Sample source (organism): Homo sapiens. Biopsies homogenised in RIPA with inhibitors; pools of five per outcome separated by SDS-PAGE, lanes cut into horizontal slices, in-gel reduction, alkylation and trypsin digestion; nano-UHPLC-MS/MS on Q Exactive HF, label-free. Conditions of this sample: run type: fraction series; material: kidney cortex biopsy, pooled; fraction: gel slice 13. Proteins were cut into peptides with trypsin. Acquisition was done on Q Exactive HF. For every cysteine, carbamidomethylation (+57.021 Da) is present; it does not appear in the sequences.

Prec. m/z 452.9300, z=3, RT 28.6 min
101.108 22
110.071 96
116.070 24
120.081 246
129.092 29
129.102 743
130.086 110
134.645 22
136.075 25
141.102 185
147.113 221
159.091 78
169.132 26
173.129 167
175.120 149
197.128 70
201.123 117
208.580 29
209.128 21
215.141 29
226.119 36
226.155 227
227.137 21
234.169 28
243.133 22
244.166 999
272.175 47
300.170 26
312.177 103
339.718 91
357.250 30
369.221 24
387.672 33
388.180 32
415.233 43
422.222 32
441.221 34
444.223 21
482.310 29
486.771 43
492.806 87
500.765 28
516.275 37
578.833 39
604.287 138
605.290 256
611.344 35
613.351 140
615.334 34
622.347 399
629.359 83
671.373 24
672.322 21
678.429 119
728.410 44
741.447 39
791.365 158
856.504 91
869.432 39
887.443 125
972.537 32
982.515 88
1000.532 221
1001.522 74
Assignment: ISGDKKLEEIPK
Confidence: 99%
PTMs: none
Monoisotopic mass: 1355.7660 Da
From protein: 26S proteasome non-ATPase regulatory subunit 12 (PSMD12, O00232)
Residues: 290-301
Organism: Homo sapiens
Measured neutral mass: 1355.768 Da
Stretches of unproven order: G3-D4
Explained peaks: 101.108 (imm K), 129.102 (y(1)-H2O+), 130.086 (y(1)-NH3+), 147.113 (y(1)+), 173.129 (a(2)+), 201.123 (b(2)+), 226.155 (y(2)-H2O+), 227.137 (y(2)-NH3+), 243.133 (LE internal), 244.166 (y(2)+), 357.250 (y(3)+), 388.180 (SGDK internal), 415.233 (y(11)+++), 492.806 (y(8)++), 500.765 (b(9)++), 578.833 (y(10)++), 611.344 (b(6)-H2O+), 613.351 (y(11)-H2O++), 615.334 (y(5)+), 622.347 (y(11)++), 629.359 (b(6)+), 728.410 (y(6)+), 856.504 (y(7)+), 972.537 (a(9)+), 982.515 (b(9)-H2O+), 1000.532 (b(9)+)